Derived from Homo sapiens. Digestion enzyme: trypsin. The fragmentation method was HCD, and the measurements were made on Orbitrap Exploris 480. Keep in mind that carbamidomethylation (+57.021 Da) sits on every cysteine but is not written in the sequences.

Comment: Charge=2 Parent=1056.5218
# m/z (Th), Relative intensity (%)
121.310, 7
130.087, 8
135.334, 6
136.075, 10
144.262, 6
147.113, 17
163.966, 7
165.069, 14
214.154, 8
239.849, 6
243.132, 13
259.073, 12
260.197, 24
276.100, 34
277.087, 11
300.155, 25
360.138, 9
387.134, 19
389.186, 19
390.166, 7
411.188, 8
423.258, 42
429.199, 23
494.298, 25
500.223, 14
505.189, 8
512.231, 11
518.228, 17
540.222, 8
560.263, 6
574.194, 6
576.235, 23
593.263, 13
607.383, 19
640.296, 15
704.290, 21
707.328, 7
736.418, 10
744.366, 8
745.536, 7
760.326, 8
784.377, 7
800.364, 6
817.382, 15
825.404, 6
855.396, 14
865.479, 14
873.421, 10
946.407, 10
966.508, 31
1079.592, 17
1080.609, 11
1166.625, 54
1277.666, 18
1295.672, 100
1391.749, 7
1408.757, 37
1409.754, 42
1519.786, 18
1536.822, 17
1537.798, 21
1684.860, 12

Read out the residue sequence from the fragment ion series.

Neutral mass 2111.029 Da (precursor m/z 1056.5218, 2+).

From the C-terminus, the y series, with water plus one proton (19.018) as its origin:
y1 147.113: +128.095 = K
y2 260.197: +113.084 = L/I
y3 423.258: +163.061 = Y
y4 494.298: +71.040 = A
y5 607.383: +113.085 = L/I
y6 736.418: +129.035 = E
y7 865.479: +129.061 = E
y8 966.508: +101.029 = T
y9 1079.592: +113.084 = L/I
y10 1166.625: +87.033 = S
y11 1295.672: +129.047 = E
y12 1408.757: +113.085 = L/I
y13 1536.822: +128.065 = Q
From the final y ion to the full peptide (MH+): 575.21 = an unread stretch

b series from the N-terminal end, starting value H+ (1.007):
b(n) 300.155: +299.148 = a gap that fits L/I + W (order open)
b(n) 429.199: +129.044 = E
b(n) 576.235: +147.036 = M(+15.99)
b(n) 704.290: +128.055 = Q
b(n) 817.382: +113.092 = L/I
b(n) 946.407: +129.025 = E

The steps fix {299.148}EM[Oxidation]QLESLTEELAYLK, where a mass stands for residues that they leave open. I and L are not distinguished.

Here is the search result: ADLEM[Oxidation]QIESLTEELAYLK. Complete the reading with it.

Gap 299.148 -> ADL (299.148)
Calculated mass 2111.034 Da; observed 2111.029 Da.

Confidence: 99%
Annotated peaks: 130.087 y1-NH3, 136.075 Imm-Y, 147.113 y1, 243.132 int LE, 259.073 int EM[Oxidation]-H2O, 260.197 y2, 276.100 int M[Oxidation]Q, 277.087 int EM[Oxidation], 300.155 b3, 360.138 int TEE, 389.186 int M[Oxidation]QI, 390.166 int LEM[Oxidation], 411.188 b4-H2O, 423.258 y3, 429.199 b4, 494.298 y4, 512.231 b5-CH4SO, 518.228 int LEM[Oxidation]Q, 576.235 b5, 607.383 y5, 640.296 b6-CH4SO, 704.290 b6, 736.418 y6, 800.364 b7-NH3, 817.382 b7, 865.479 y7, 946.407 b8, 966.508 y8, 1079.592 y9, 1166.625 y10, 1277.666 y11-H2O, 1295.672 y11, 1391.749 y12-NH3, 1408.757 y12, 1409.754 y12+i, 1519.786 y13-NH3, 1536.822 y13